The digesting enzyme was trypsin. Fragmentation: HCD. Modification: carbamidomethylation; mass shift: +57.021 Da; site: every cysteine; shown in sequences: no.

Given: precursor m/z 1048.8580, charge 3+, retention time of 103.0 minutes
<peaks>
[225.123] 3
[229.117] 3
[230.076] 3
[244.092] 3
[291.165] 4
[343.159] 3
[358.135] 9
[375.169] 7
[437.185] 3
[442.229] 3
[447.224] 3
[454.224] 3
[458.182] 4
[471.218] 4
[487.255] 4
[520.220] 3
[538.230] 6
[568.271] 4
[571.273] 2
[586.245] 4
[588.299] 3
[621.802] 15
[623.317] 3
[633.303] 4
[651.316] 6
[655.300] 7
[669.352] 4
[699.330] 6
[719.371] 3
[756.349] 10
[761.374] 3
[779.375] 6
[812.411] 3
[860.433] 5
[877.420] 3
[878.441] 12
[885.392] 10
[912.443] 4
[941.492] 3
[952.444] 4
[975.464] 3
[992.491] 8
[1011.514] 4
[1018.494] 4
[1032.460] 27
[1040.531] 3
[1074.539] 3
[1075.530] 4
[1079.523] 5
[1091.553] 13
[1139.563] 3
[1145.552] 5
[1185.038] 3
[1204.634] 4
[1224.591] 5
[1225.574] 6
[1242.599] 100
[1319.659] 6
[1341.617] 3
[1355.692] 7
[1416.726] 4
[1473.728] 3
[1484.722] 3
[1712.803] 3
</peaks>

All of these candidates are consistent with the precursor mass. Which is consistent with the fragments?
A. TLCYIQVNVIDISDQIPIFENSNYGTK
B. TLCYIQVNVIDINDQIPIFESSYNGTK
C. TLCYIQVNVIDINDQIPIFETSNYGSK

It's C: TLCYIQVNVIDINDQIPIFETSNYGSK. Matched b and y ions per candidate: 10 for A, 17 for B and 21 for C.

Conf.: near certain, 99%
Peak identities: 291.165 is y3+, 454.224 is y4+, 568.271 is y5+, 655.300 is y6+, 756.349 is y7+, 885.392 is y8+, 1032.460 is y9+, 1145.552 is y10+, 1242.599 is y11+, 621.802 is y11++, 1355.692 is y12+, 1712.803 is y15+, 375.169 is b3+, 538.230 is b4+, 651.316 is b5+, 779.375 is b6+, 878.441 is b7+, 992.491 is b8+, 1091.553 is b9+, 1204.634 is b10+, 1319.659 is b11+, 1224.591 is y11-H2O+, 1225.574 is y11-NH3+, 1018.494 is y18-H2O++, 520.220 is b4-H2O+, 633.303 is b5-H2O+, 860.433 is b7-H2O+, 975.464 is b8-NH3+, 623.317 is a5+, 229.117 is int. ID, 230.076 is int. ND, 244.092 is int. DQ, 343.159 is int. DIN, 358.135 is int. NDQ, 437.185 is int. LCY, 442.229 is int. NVID, 471.218 is int. INDQ, 487.255 is int. PIFE, 588.299 is int. PIFET